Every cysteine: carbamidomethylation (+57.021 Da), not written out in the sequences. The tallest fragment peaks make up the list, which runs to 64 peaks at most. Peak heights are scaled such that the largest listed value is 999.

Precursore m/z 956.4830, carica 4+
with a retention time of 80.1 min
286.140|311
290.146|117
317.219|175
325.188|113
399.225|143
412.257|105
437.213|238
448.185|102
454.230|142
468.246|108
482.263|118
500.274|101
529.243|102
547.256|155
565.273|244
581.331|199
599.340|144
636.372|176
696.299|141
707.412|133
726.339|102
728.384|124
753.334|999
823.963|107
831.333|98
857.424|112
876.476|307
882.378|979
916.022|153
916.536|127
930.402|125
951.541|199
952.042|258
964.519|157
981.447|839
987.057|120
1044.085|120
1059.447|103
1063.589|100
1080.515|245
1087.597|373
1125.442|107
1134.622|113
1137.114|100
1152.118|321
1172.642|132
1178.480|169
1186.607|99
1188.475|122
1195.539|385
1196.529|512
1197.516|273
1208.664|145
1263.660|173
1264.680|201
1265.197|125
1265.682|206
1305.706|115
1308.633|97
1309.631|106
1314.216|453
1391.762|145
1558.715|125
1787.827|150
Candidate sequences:
1. GMSTAVGDEGGYAPNLESNAAALAAIKEAVEQAGYVLGK | 90%
Chemical formula: C165H264N44O58S | Theoretical neutral mass: 3821.8782 Da | Matched intensity: 40% | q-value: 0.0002 | From protein: Enolase (eno, Q7N835) | Species: Photorhabdus laumondii | Precursor neutral mass: 3821.903 Da | Order taken from the database: G1-A5, G7-Y12, A22-L23, A24-I26, E31-Q32, G34-V36, L37-K39
Ion assignments: 317.219 y3 | 325.188 int PNL | 448.185 b5 | 454.230 int PNLE | 529.243 b6-H2O | 547.256 b6 | 636.372 y6 | 707.412 y7 | 823.963 y16(2+) | 876.476 y26(3+) | 916.022 y18(2+) | 916.536 y18(2+) iso1 | 951.541 y19(2+) | 952.042 y19(2+) iso1 | 964.519 y9 | 987.057 y20(2+) | 1044.085 y21(2+) | 1063.589 y10 | 1087.597 y22(2+) | 1125.442 b12 | 1134.622 y11 | 1152.118 y23(2+) | 1178.480 b13-H2O | 1208.664 y24(2+) | 1263.660 y12 | 1264.680 y12 iso1 | 1265.682 y25(2+) | 1305.706 y26-NH3(2+) | 1314.216 y26(2+) | 1391.762 y13
Likely co-fragmented peptide: EGVITVEEGTGLEDELDVVEGMQFDR (3+, m/z 956.11): 286.140 b3 | 290.146 y2 | 399.225 b4 | 437.213 y3 | 500.274 b5 | 565.273 y4 | 599.340 b6 | 728.384 b7 | 753.334 y6 | 857.424 b8 | 882.378 y7 | 981.447 y8 | 1080.515 y9 | 1195.539 y10 | 1308.633 y11 | 1558.715 b15

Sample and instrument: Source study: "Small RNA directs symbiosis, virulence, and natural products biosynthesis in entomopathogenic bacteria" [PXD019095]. The sample analysed here came from Photorhabdus laumondii. The protease here was trypsin. Acquisition instrument: Q Exactive.